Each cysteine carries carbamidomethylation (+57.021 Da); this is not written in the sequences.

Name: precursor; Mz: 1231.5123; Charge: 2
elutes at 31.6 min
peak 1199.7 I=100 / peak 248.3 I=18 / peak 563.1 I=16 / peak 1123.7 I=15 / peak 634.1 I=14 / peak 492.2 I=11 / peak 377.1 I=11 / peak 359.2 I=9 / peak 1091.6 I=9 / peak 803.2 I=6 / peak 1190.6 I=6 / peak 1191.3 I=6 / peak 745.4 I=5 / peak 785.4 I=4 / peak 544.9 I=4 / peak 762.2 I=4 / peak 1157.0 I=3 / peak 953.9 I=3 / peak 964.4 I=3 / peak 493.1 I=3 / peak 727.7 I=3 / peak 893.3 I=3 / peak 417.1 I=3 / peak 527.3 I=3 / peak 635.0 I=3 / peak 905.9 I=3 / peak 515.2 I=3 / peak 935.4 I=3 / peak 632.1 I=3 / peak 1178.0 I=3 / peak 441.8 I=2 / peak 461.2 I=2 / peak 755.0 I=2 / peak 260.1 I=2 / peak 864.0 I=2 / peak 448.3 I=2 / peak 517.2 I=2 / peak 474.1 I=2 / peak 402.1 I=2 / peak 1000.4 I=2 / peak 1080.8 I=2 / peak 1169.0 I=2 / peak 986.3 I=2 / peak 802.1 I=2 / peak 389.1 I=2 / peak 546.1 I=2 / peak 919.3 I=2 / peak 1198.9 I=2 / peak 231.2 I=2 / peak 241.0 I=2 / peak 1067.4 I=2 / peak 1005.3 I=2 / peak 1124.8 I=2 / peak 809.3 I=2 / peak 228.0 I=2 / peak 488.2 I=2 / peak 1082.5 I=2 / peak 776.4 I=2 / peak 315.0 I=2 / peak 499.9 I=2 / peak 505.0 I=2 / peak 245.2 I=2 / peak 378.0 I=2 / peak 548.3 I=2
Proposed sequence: TDSSTAM(ox)QDMREEAMQAADETK (favoured); TDSSTAMQDM(ox)REEAMQAADETK (outside chance)
Same sequence; the site is what is uncertain.
Taxon: Bacillus subtilis | Neutral mass: 2461.010 Da
Peaks accounted for under the best match: 248.3 (y2); 377.1 (y3); 634.1 (y6); 762.2 (y7); 893.3 (y8); 964.4 (y9); 1123.7 (y20^2); 359.2 (y3-H2O); 745.4 (y7-NH3); 935.4 (b9-H2O); 492.2 (y4 or b5); 563.1 (b6 or y5); 378.0 (y3 13C); 635.0 (y6 13C)

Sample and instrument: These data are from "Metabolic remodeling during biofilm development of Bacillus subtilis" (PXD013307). The sample is from Bacillus subtilis subsp. subtilis NCIB 3610 = ATCC 6051 = DSM 10. The sample: strain: NCIB 3610; material: pellicle biofilm cells; time: 28 h. Peptides were generated by digestion with trypsin. Peptide fragmentation: HCD. Expect fragment mass errors of up to 0.5 m/z.